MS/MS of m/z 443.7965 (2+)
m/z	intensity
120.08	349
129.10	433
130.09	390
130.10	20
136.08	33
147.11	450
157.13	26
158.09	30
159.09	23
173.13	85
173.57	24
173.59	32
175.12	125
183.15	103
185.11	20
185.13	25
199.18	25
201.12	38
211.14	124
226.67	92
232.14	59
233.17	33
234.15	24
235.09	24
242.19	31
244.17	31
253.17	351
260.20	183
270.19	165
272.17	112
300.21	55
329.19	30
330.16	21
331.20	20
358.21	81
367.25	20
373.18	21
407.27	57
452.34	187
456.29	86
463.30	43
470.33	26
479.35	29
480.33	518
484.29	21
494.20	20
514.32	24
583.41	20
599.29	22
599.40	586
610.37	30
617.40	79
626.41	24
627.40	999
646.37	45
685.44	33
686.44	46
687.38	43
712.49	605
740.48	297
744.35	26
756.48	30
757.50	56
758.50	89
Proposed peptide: IRPIFLK
Conf.: 30%
Could also be: IRPLFLK - 30%; LRPLFIK - 30%
Peak labels, assuming the first: y1 = 147.11 | y2 = 260.20 | y3 = 407.27 | y5 = 617.40 | b2 = 270.19 | b3 = 367.25 | b4 = 480.33 | b5 = 627.40 | b6 = 740.48 | y1-H2O = 129.10 | y1-NH3 = 130.09 | y2-H2O = 242.19 | y6-NH3 = 756.48 | b2-NH3 = 253.17 | b4-NH3 = 463.30 | b5-NH3 = 610.37 | a4 = 452.34 | a5 = 599.40 | a6 = 712.49 | int. PI-CO = 183.15 | int. PI = 211.14 | int. PIF = 358.21 | int. RPIF = 514.32 | imm(F) = 120.08

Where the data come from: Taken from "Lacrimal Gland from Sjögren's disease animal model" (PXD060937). The sample was sourced from Mus musculus. Conditions of this sample: material: lacrimal gland; strain: NOR/LtJ (NOD-derived); health: Sjögren's disease model (dry eye); time: 38 weeks of age; extract: urea lysate, S-Trap tryptic digest. Protease for the digest: trypsin. Spectra were acquired by HCD fragmentation; the instrument was Orbitrap Fusion ETD.